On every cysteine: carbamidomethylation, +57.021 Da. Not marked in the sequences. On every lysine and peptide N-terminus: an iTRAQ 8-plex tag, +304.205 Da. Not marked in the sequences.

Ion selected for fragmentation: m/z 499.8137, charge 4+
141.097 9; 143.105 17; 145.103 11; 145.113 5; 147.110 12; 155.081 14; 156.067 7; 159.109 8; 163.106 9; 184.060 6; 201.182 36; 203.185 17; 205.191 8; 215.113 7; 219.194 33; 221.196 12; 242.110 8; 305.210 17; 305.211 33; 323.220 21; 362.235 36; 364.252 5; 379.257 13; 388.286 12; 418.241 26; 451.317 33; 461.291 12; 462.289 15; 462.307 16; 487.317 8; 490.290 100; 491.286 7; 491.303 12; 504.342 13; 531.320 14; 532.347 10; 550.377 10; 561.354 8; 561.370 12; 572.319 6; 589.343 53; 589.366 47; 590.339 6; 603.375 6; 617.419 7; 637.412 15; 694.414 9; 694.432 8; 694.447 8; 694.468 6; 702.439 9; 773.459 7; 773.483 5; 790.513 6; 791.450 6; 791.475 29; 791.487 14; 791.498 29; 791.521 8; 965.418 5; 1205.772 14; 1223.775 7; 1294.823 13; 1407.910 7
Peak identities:
ion	m/z
y1	451.317
y2	550.377
y3	637.412
y4	694.447
y5	791.498
y6	1223.775
y7	1294.823
y8	1407.910
b1	362.235
b2	490.290
b3	589.366
b4	702.439
b5	773.483
b6	1205.772
a2	462.289
a3	561.370
internal-PGS	242.110
cleaved tag	305.211
Candidates, best first:
1) GQVIAKPGSVK (prob. 99%)
Modified residues: only the fixed ones | Monoisotopic mass: 1995.2609 Da | Error: -17.6 ppm | Intensity explained: 41% | Bond coverage: 10 of 10 | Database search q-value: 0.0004 | Measured neutral mass: 1995.226 Da | Order taken from the database: none

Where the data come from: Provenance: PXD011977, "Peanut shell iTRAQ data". Sample source (organism): Arachis hypogaea. Experimental condition: run type: fraction series; material: shell; extract: high-pH reversed-phase peptide fraction; itraq channels: mixed treatment conditions. Proteolysis: trypsin. Instrument of acquisition: TripleTOF 5600.